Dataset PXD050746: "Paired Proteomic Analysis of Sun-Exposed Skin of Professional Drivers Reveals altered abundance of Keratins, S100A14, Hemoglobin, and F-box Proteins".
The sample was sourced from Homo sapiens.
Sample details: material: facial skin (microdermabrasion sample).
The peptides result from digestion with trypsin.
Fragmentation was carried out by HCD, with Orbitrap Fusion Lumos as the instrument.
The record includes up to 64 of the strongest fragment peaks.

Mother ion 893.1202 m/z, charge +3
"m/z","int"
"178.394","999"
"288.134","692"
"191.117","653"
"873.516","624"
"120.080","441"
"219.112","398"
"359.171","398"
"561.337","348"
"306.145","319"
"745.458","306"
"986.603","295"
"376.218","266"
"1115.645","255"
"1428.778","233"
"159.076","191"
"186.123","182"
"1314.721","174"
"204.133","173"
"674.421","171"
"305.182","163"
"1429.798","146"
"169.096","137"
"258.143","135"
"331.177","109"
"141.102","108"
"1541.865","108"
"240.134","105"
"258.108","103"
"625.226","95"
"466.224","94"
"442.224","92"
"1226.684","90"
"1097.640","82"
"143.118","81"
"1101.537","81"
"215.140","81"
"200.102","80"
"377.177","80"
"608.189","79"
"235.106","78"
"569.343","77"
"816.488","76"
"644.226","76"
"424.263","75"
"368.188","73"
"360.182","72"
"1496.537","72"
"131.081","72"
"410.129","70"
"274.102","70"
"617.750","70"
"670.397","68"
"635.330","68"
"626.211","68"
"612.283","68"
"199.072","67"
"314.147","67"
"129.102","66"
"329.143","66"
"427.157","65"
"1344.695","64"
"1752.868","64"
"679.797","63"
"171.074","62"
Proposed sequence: AFSAVDTDGNGTINAQELGAALK(cam)ATGK
Confidence in the match: good
Lower-ranked matches: none close
Mods: carbamidomethylation on K23 | Theoretical neutral mass: 2676.3355 Da | Backbone bonds with an ion: 17 of 26 | Source protein: Calmodulin-like protein 5 (CALML5, Q9NZT1) | Protein positions: 16-42 | Protein's organism: Homo sapiens | Measured neutral mass: 2676.339 Da
Fragment matches: b3-H2O = 288.134 | a2 = 191.117 | y9 = 873.516 | imm F = 120.080 | b2 = 219.112 | b4-H2O = 359.171 | y5 = 561.337 | b3 = 306.145 | y7 = 745.458 | y10 = 986.603 | y4 = 376.218 | y11 = 1115.645 | y14 = 1428.778 | int(SA) = 159.076 | y2-H2O = 186.123 | y13 = 1314.721 | y2 = 204.133 | y6 = 674.421 | y3 = 305.182 | int(SAV) = 258.143 | y15 = 1541.865 | int(SAV-H2O) = 240.134 | int(QE) = 258.108 | y12-NH3 = 1226.684 | y11-H2O = 1097.640 | y22^2+ = 1101.537 | int(TI) = 215.140 | int(AQ) = 200.102 | b4 = 377.177 | int(FS) = 235.106 | y8 = 816.488 | int(SA-CO) = 131.081 | int(TDG) = 274.102 | int(NAQ) = 314.147 | y1-H2O = 129.102 | int(AQE) = 329.143